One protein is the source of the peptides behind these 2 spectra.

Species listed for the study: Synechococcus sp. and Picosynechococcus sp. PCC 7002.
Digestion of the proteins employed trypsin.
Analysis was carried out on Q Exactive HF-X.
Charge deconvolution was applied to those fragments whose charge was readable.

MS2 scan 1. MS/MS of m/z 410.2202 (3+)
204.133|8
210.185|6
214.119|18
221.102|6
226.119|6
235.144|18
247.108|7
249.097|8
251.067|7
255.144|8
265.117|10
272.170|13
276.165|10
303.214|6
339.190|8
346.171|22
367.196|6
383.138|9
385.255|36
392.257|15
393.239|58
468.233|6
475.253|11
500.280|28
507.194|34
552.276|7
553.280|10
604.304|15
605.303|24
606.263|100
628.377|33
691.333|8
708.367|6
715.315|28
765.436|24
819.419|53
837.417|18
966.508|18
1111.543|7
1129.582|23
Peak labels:
272.170  y2 +PR
385.255  y3 +L
500.280  y4 +D
628.377  y5 +K
765.436  y6 +H
966.508  y8 +SN
1129.582  y9 +Y
255.144  y2-NH3
235.144  a2
Assignment: VYSNHKDLPR
Match confidence: 0.99

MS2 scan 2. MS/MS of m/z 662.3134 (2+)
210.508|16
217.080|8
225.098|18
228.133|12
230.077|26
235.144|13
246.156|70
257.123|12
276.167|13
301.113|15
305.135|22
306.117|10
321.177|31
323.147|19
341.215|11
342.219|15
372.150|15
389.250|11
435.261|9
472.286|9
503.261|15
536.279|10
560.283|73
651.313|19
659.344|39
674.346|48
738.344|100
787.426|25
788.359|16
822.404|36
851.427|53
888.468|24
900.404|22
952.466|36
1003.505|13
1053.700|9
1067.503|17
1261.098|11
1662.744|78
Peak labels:
276.167  y2 +TR
389.250  y3 +L
536.279  y4 +M[Oxidation]
651.313  y5 +D
738.344  y6 +S
851.427  y7 +I
952.466  y8 +T
1067.503  y9 +D
257.123  b3 +AAN
372.150  b4 +D
472.286  y4-CH4SO
674.346  y6-CH4SO
787.426  y7-CH4SO
1003.505  y9-CH4SO
301.113  int(AND)
Assignment: AANDTISDM[Oxidation]LTR
Match confidence: 0.99

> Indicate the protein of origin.
Small ribosomal subunit protein uS8 (rpsH, B1XJS6, Picosynechococcus sp.).

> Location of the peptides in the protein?
AANDTISDMLTR (2-13), VYSNHKDLPR (88-97).

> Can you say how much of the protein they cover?
22/133 residues (17%).